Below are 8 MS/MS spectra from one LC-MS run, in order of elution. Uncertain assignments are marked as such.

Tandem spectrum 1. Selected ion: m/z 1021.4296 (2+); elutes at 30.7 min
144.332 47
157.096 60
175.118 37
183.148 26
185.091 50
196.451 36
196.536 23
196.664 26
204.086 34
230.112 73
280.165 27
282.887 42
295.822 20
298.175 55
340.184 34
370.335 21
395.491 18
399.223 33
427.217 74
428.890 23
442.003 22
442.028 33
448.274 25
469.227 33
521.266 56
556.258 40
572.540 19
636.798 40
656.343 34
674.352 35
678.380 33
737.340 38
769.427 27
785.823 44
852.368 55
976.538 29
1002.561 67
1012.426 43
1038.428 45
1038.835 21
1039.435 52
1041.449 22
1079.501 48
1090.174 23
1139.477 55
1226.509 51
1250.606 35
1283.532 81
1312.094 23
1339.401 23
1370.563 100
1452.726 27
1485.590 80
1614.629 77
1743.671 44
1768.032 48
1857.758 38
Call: no confident match
Observed mass: 2040.845 Da

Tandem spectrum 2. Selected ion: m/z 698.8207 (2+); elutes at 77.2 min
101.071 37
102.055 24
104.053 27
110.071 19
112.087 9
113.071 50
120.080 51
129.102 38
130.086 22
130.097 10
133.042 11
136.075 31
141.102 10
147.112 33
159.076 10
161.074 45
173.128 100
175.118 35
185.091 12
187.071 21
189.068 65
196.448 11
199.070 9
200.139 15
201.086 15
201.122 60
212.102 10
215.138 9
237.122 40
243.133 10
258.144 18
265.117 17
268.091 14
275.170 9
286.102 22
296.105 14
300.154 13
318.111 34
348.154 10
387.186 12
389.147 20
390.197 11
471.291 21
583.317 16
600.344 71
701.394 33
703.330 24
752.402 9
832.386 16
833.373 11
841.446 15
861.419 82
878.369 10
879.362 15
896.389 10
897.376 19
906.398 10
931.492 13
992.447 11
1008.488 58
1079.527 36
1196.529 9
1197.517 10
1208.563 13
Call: unassigned
Observed mass: 1395.627 Da

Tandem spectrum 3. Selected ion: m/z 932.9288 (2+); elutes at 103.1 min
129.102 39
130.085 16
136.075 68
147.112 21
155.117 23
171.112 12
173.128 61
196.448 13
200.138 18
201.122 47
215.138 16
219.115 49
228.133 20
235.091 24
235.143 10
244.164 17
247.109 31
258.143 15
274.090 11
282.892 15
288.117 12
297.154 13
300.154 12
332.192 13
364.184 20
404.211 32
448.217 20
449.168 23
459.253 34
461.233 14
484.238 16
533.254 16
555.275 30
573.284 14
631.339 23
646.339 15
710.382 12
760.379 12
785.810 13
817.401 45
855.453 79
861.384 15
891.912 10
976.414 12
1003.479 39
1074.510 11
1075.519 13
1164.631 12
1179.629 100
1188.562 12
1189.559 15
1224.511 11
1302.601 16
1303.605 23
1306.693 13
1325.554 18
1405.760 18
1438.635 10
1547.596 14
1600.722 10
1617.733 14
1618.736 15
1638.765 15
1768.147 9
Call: unidentified
Observed mass: 1863.843 Da
Part of the spectrum fits: M[+15.9949]VSDINNAWGNLEGAEK (2+), giving y1 147.112, b2 247.109, y4 404.211, b4 449.168, y5 533.254, y6 646.339, y7 760.379, y8 817.401, y9 1003.479, y11 1188.562, y12 1302.601

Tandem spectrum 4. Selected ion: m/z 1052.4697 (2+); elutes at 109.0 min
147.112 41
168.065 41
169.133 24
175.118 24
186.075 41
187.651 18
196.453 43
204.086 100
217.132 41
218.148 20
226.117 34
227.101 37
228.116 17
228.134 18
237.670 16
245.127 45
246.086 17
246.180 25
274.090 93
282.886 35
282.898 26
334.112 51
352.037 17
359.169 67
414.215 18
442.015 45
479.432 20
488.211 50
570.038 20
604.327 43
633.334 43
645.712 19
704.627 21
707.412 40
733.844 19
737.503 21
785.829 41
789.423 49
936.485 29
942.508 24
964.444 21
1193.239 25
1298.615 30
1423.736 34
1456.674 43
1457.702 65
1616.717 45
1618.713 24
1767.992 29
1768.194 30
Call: not identified
Observed mass: 2102.925 Da

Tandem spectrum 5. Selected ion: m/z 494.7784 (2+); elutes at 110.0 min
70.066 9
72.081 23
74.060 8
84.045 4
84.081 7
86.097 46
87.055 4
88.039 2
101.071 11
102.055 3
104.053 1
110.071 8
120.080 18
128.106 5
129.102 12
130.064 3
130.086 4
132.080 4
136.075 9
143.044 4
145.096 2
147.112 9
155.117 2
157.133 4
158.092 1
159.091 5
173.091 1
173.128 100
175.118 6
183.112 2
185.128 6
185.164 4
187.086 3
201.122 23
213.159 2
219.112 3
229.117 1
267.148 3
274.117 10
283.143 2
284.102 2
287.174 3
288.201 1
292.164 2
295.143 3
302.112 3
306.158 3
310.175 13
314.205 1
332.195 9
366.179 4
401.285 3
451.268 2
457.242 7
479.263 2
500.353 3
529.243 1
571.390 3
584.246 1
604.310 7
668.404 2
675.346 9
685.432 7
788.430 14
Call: unassigned
Observed mass: 987.542 Da

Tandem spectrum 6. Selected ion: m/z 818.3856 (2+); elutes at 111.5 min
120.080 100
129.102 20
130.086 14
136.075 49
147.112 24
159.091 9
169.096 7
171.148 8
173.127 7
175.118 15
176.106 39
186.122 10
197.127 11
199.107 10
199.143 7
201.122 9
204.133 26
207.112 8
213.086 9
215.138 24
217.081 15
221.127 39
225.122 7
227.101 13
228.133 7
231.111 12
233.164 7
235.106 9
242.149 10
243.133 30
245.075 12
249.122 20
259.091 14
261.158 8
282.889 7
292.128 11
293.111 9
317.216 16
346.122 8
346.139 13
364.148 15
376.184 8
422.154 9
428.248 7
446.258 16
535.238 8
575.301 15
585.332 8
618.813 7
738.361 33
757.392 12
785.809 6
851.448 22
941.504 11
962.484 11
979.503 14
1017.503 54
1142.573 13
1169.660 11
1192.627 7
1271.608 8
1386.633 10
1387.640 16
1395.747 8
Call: no confident match
Observed mass: 1634.757 Da

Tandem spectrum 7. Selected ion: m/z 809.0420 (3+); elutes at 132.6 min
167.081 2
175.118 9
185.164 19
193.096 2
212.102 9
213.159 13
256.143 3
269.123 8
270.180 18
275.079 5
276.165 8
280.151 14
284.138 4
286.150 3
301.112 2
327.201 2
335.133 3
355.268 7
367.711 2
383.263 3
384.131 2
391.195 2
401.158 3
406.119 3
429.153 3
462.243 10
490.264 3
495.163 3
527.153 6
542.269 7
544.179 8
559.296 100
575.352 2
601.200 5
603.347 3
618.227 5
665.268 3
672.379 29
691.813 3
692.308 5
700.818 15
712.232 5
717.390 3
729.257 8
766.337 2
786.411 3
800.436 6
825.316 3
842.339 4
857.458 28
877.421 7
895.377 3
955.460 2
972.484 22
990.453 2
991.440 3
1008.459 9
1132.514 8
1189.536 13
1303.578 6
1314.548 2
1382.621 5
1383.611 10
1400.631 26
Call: unknown
Observed mass: 2424.104 Da

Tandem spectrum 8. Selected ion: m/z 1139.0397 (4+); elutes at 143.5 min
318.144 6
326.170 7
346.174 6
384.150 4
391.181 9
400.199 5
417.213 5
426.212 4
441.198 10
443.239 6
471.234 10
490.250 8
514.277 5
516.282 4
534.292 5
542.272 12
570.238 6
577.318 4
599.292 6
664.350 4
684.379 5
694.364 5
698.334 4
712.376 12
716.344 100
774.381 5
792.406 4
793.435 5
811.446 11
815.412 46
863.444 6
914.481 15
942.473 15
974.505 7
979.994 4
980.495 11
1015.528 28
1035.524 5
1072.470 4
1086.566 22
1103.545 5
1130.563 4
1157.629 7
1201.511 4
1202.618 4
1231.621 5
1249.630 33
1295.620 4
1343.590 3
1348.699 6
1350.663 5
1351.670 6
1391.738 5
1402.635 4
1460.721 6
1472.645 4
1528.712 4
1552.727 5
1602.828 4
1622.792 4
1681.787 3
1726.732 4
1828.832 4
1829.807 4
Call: none found
Observed mass: 4552.130 Da

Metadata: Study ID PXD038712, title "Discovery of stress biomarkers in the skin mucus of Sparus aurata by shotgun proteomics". Species sampled: Sparus aurata. Experimental condition: material: skin mucus; treatment: hypoxia. The digesting enzyme was trypsin. Instrument: Q Exactive.